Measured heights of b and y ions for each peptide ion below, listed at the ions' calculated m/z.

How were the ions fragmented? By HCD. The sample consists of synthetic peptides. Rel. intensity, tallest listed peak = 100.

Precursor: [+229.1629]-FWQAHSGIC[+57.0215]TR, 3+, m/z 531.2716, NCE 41
175.119 27 y1+
276.167 8 y2+
377.239 65 b1+
415.701 4 y7++
450.240 4 b5++
493.756 4 b6++
522.267 5 b7++
549.281 7 y4+
563.318 56 b2+
606.303 40 y5+
608.288 2 y10++
691.377 90 b3+
693.335 100 y6+
762.414 37 b4+
830.394 20 y7+
901.431 12 y8+
1029.489 2 y9+

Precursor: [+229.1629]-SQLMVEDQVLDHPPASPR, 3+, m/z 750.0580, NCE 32
175.119 3 y1+
272.172 6 y2+
312.677 26 y6++
381.206 19 y7++
438.720 3 y8++
445.261 6 b2+
495.262 10 y9++
527.294 19 y5+
544.796 3 y10++
558.345 13 b3+
608.825 6 y11++
624.346 100 y6+
689.385 29 b4+
761.405 29 y7+
788.454 26 b5+
812.914 19 b12++
876.432 13 y8+
917.496 13 b6+
989.516 16 y9+
1032.523 16 b7+
1160.582 10 b8+
1259.650 6 b9+
1487.761 10 b11+

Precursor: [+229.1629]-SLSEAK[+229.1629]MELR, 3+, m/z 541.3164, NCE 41
175.119 82 y1+
288.203 100 y2+
317.202 25 b1+
417.246 4 y3+
430.286 19 b2+
453.276 2 y5++
488.794 16 y6++
517.318 19 b3+
537.832 73 b6++
548.286 8 y4+
553.315 3 y7++
596.831 12 y8++
603.352 32 b7++
646.361 34 b4+
653.374 11 y9++
667.873 49 b8++
717.398 17 b5+
724.415 18 b9++
1192.656 6 y8+

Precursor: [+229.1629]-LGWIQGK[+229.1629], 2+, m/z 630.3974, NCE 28
343.254 100 b1+
376.276 13 y1+
400.276 27 b2+
433.297 64 y2+
561.356 77 y3+
586.355 71 b3+
674.440 62 y4+
699.439 60 b4+
827.498 41 b5+
860.519 21 y5+
917.541 74 y6+

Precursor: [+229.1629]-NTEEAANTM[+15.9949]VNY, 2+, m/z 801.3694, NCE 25
182.081 15 y1+
296.124 85 y2+
395.193 30 y3+
542.228 10 y4+
574.303 10 b3+
703.346 35 b4+
774.383 65 b5+
845.420 100 b6+
959.463 75 b7+
1060.511 45 b8+
1207.546 50 b9+
1306.615 40 b10+

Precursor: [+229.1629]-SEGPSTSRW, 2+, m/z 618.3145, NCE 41
205.097 12 y1+
317.202 29 b1+
361.198 6 y2+
446.245 46 b2+
448.230 8 y3+
503.266 100 b3+
516.270 33 b8++
549.278 5 y4+
600.319 9 b4+
636.310 3 y5+
687.351 50 b5+
733.363 21 y6+
788.399 25 b6+
790.384 61 y7+
875.431 30 b7+
919.427 15 y8+

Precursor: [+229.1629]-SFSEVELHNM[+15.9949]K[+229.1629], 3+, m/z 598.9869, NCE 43
317.202 18 b1+
376.276 40 y1+
387.710 4 y4++
464.271 17 b2+
523.311 8 y2+
551.303 21 b3+
579.803 4 b8++
622.829 2 y8++
637.354 11 y3+
680.345 100 b4+
774.413 2 y4+
779.414 45 b5+
908.456 69 b6+
1021.540 15 b7+

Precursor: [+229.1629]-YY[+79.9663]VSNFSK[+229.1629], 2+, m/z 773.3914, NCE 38
376.276 80 y1+
393.234 100 b1+
463.308 80 y2+
610.376 46 y3+
636.263 72 b2+
724.419 69 y4+
735.332 41 b3+
811.451 63 y5+
822.364 11 b4+
910.520 25 y6+
936.407 25 b5+
1083.475 16 b6+
1153.549 20 y7+
1170.507 4 b7+

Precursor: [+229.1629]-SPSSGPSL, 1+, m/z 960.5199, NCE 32
219.134 2 y2+
316.187 28 y3+
317.202 94 b1+
373.208 12 y4+
414.255 3 b2+
460.240 13 y5+
501.287 36 b3+
547.272 7 y6+
588.319 52 b4+
644.325 100 y7+
645.341 62 b5+
742.393 3 b6+
829.425 18 b7+

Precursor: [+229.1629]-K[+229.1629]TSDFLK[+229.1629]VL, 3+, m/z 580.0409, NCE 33
231.170 2 y2+
294.218 6 b1++
294.718 1 y3++
344.742 6 b2++
388.258 6 b3++
445.771 100 b4++
519.305 11 b5++
575.847 9 b6++
576.347 4 y8++
587.428 1 b1+
588.428 7 y3+
701.512 3 y4+
754.476 2 b7++
848.581 13 y5+
890.535 1 b4+
963.608 1 y6+
1151.687 2 y8+

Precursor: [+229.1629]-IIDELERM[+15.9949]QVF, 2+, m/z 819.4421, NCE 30
166.086 6 y1+
265.155 7 y2+
343.254 70 b1+
456.338 25 b2+
549.821 29 b7++
571.365 100 b3+
623.339 12 b8++
687.368 34 b9++
696.350 14 y5+
700.408 28 b4+
736.903 73 b10++
813.492 23 b5+
825.392 3 y6+
938.476 5 y7+
942.535 23 b6+
1067.519 21 y8+
1098.636 2 b7+
1182.546 8 y9+
1295.630 15 y10+